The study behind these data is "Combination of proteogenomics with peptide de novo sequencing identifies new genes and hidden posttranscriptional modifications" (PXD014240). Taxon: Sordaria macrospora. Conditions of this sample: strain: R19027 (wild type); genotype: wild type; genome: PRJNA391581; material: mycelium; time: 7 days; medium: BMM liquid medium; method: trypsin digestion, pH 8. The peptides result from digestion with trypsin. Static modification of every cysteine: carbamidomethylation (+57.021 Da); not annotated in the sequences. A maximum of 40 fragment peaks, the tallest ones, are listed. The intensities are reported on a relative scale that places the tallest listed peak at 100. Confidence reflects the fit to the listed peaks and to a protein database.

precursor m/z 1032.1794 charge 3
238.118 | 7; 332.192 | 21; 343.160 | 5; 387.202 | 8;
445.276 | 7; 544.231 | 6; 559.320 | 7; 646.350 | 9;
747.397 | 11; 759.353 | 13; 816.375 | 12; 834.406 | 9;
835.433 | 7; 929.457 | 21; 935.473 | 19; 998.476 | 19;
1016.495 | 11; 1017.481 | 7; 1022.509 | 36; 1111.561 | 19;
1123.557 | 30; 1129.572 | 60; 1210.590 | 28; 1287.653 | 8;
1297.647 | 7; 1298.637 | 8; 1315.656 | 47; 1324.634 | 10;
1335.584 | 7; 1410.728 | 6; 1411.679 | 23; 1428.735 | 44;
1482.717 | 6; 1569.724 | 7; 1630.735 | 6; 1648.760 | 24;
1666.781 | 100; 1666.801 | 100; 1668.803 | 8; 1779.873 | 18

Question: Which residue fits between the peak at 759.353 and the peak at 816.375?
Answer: Taking the difference yields 57.022, in agreement with glycine (G), residue mass 57.021.

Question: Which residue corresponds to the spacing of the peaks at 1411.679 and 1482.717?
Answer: Gap of 71.038 observed, consistent with residue mass 71.037 for alanine (A).

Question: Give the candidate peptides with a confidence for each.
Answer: ADDTKDLGLSLWLPSASNSTSTSTSNIGQK, very strong, 99%

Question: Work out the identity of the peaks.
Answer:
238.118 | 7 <none>; 332.192 | 21 <y3+>; 343.160 | 5 <internal-PSAS>; 387.202 | 8 <internal-SLW>;
445.276 | 7 <y4+>; 544.231 | 6 <none>; 559.320 | 7 <y5+>; 646.350 | 9 <y6+>;
747.397 | 11 <y7+>; 759.353 | 13 <b7+>; 816.375 | 12 <b8+>; 834.406 | 9 <none>;
835.433 | 7 <none>; 929.457 | 21 <b9+>; 935.473 | 19 <y9+>; 998.476 | 19 <b10-H2O+>;
1016.495 | 11 <b10+>; 1017.481 | 7 <none>; 1022.509 | 36 <y10+>; 1111.561 | 19 <b11-H2O+>;
1123.557 | 30 <y11+>; 1129.572 | 60 <b11+>; 1210.590 | 28 <y12+>; 1287.653 | 8 <a12+>;
1297.647 | 7 <b12-H2O+>; 1298.637 | 8 <b12-NH3+>; 1315.656 | 47 <b12+>; 1324.634 | 10 <y13+>;
1335.584 | 7 <none>; 1410.728 | 6 <b13-H2O+>; 1411.679 | 23 <y14+>; 1428.735 | 44 <b13+>;
1482.717 | 6 <y15+>; 1569.724 | 7 <y16+>; 1630.735 | 6 <none>; 1648.760 | 24 <y17-H2O+>;
1666.781 | 100 <y17+>; 1666.801 | 100 <none>; 1668.803 | 8 <none>; 1779.873 | 18 <y18+>

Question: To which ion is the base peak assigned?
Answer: m/z 1666.781 is identified as y17+, representing the last 17 residues (PSASNSTSTSTSNIGQK), charge 1+.

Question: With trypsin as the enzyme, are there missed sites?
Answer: Yes, 1; the enzyme did not cut after K5.

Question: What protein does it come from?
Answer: CENP-V/GFA domain-containing protein (SMACR_06832, A0A8S8ZPA1), residues 141 to 170.

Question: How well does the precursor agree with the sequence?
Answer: The calculated m/z comes out at 1032.1773, for an error of +2.0 ppm.